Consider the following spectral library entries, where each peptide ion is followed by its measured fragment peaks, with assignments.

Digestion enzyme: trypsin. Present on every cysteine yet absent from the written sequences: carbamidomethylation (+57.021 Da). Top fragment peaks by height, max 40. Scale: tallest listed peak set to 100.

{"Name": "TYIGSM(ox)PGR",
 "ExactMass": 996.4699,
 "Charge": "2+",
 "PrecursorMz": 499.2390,
 "peakList": [[86.096,7,"L/I immonium"],[175.115,18,"y(1)"],[183.142,11],[183.153,5],[192.097,5],[207.107,6],[211.137,7],[229.132,5],[237.118,100,"a(2)"],[255.103,6],[265.115,27,"b(2)"],[272.132,27],[289.162,5],[312.165,6,"y(3)-NH3"],[325.180,11],[329.193,9,"y(3)"],[368.185,6],[378.199,5,"b(3)"],[439.266,6],[451.260,14],[465.244,7],[476.225,5,"y(4)"],[482.267,36],[482.289,6],[556.284,52],[563.264,8,"y(5)"],[589.322,7],[620.275,49,"y(6)"],[620.300,18],[669.350,6],[669.367,37,"y(7)-CH4SO"],[670.355,10],[674.342,5],[733.356,7],[733.366,83,"y(7)"],[734.382,10],[764.355,9],[835.393,8],[899.559,17],[997.471,8,"p"]]}
Match probability: 99%

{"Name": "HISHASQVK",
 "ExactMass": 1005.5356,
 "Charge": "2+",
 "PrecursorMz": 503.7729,
 "peakList": [[89.061,45],[90.066,5],[110.070,10,"H immonium"],[117.089,18],[117.097,8],[129.100,5],[133.085,78],[161.115,14],[175.094,5],[177.111,33],[178.139,6],[205.106,12],[221.138,12],[223.154,26,"a(2)"],[251.148,27,"b(2)"],[265.164,11],[279.941,10],[290.164,6],[309.194,9],[311.207,8],[319.070,5],[353.217,5],[355.092,12],[355.111,5],[373.106,7],[392.090,5],[399.250,8],[417.243,8],[443.276,6],[459.289,7],[487.272,9],[487.309,90],[511.223,5],[532.307,10,"y(5)"],[610.287,9],[669.376,5,"y(6)"],[756.391,32,"y(7)"],[756.417,23],[869.501,8,"y(8)"],[1006.547,100,"p"]]}
Match probability: 98%